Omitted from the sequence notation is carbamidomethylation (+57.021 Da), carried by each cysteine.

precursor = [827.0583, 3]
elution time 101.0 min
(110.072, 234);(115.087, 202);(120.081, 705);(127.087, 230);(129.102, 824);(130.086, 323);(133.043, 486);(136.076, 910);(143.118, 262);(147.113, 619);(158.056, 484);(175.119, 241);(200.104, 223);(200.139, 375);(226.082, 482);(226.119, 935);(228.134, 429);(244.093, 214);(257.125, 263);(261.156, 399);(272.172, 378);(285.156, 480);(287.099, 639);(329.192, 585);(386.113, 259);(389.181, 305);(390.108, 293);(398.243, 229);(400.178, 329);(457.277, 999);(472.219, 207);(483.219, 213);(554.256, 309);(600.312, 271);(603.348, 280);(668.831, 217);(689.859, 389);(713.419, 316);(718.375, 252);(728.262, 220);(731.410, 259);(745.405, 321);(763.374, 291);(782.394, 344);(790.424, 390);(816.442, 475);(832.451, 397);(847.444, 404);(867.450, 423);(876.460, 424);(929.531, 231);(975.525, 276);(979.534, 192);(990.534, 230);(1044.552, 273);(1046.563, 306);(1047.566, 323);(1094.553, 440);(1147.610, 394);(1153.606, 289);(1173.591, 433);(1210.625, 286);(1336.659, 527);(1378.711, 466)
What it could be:
1. ENCDNLGINIYEDLACKPVNK (confidence 0.99)
Modified residues: only the fixed ones | Molecular formula: C104H167N29O37S2 | Calculated mass: 2478.1519 Da | Intensity explained: 41% | Protein match: VWFC domain-containing protein (GEV33_008239, A0A8J6LBP4) | Residues: 383-403 | Organism: Tenebrio molitor | Measured neutral mass: 2478.153 Da
What each peak is: y_1+ +K = 147.113 | y_2+ +N = 261.156 | y_4+ +PV = 457.277 | y_6+ +CK = 745.405 | y_7+ +A = 816.442 | y_8+ +L = 929.531 | y_9+ +D = 1044.552 | y_10+ +E = 1173.591 | y_11+ +Y = 1336.659 | y_11++ = 668.831 | y_13++ +NI = 782.394 | y_15++ +GI = 867.450 | b_2+ +EN = 244.093 | y_1-H2O+ = 129.102 | y_1-NH3+ = 130.086 | b_2-H2O+ = 226.082 | b_3-H2O+ = 386.113 | b_6-H2O+ = 728.262 | int NLG = 285.156 | int NCD = 390.108 | int NLGI = 398.243 | immonium C(cam) = 133.043 | immonium Y = 136.076

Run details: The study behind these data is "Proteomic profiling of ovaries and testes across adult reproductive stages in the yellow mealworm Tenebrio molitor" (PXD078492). Sample source (organism): Tenebrio molitor. The study profiles the proteomes of adult yellow mealworm gonads to follow reproductive ageing. Ovaries and testes were taken from one eclosion cohort at 1, 20 and 50 days after eclosion: newly emerged adults, peak oviposition and post-peak. Conditions of this sample: material: ovary; time: 1 days post-eclosion. The digesting enzyme was trypsin. Recorded with HCD fragmentation (instrument: Q Exactive HF).